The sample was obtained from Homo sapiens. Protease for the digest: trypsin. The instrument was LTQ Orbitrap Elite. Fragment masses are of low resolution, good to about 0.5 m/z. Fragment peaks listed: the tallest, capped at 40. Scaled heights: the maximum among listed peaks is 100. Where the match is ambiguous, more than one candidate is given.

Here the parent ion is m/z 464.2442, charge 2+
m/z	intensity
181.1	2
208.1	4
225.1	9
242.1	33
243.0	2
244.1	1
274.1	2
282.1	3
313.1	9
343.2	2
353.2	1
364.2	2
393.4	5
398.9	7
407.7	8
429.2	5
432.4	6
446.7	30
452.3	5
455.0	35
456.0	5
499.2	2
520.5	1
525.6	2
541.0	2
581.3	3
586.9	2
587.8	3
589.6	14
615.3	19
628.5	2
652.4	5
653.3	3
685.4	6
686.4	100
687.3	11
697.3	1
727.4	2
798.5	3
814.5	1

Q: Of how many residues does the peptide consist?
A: The peptide has 7 residues.

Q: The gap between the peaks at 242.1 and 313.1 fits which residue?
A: Difference 71.0, in line with alanine (A) (residue mass 71.0).

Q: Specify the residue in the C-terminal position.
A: Arginine, R.

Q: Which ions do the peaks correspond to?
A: y1 +R(+6) at 181.1; y2 +T at 282.1; y3 +M(ox) at 429.2; y4 +W at 615.3; y5 +A at 686.4; y6++ +Q at 407.7; b2 +LQ at 242.1; b3 +A at 313.1; b4 +W at 499.2; b2-NH3 at 225.1; prec-H2O++ at 455.0; y5 isotope at 687.3

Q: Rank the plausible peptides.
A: LQAWM(ox)TR(+6)
Probability correct: 99%

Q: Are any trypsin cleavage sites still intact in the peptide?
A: There are none.

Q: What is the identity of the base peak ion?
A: Identity of m/z 686.4: y5 - the last 5 residues (AWMTR), charge 1+.

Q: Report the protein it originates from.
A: Sorting nexin-9 (SNX9, Q9Y5X1), residues 331 to 337.

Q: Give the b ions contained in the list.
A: b2, b3 and b4.